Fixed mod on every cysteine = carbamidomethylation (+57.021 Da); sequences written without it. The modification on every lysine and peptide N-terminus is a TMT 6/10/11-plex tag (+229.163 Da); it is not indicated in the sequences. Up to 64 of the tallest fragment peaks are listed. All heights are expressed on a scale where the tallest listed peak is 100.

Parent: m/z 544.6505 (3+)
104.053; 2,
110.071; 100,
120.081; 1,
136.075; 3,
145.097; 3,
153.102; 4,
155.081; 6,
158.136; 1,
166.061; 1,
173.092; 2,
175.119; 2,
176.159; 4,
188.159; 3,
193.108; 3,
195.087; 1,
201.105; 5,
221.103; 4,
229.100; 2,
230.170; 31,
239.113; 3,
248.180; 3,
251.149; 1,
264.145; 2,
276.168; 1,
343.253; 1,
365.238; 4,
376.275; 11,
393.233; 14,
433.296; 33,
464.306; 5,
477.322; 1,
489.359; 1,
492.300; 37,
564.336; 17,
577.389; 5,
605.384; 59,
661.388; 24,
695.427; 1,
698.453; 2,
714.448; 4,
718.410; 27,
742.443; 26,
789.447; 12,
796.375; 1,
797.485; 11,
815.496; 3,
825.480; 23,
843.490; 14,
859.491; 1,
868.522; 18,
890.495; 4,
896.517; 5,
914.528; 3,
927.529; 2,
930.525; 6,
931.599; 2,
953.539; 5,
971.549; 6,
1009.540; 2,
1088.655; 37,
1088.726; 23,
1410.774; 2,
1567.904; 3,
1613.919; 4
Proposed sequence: YVIHTAGPMGK
Confidence: 99%
Modified residues: only the fixed ones | Molecular formula: C69[13C]8H124N16[15N]2O18S | Monoisotopic mass: 1630.9271 Da | Matched intensity: 78% | Protein: Macro domain-containing protein (NEMVEDRAFT_v1g35922, A7RJ44) | Protein positions: 77-87 | Organism: Nematostella vectensis | Precursor neutral mass: 1630.930 Da | Order not fixed by the main ion series: none
Ion assignments: {"376.275": "y1 +K", "433.296": "y2 +G", "564.336": "y3 +M", "661.388": "y4 +P", "718.410": "y5 +G", "789.447": "y6 +A", "890.495": "y7 +T", "393.233": "b1 +Y", "492.300": "b2 +V", "605.384": "b3 +I", "742.443": "b4 +H", "843.490": "b5 +T", "914.528": "b6 +A", "971.549": "b7 +G", "1009.540": "y8-H2O", "825.480": "b5-H2O", "896.517": "b6-H2O", "953.539": "b7-H2O", "365.238": "a1", "464.306": "a2", "577.389": "a3", "714.448": "a4", "815.496": "a5", "145.097": "internal TA-CO", "155.081": "internal GP", "173.092": "internal TA", "201.105": "internal PM-CO", "221.103": "internal HT-H2O", "229.100": "internal PM", "239.113": "internal HT", "251.149": "internal IH", "104.053": "immonium M", "110.071": "immonium H", "136.075": "immonium Y", "230.170": "intact tag"}

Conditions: The sample under study is from Nematostella vectensis. Sample conditions: material: decellularized mesoglea (extracellular matrix). Digestion: trypsin. The experiment used Q Exactive as its mass spectrometer.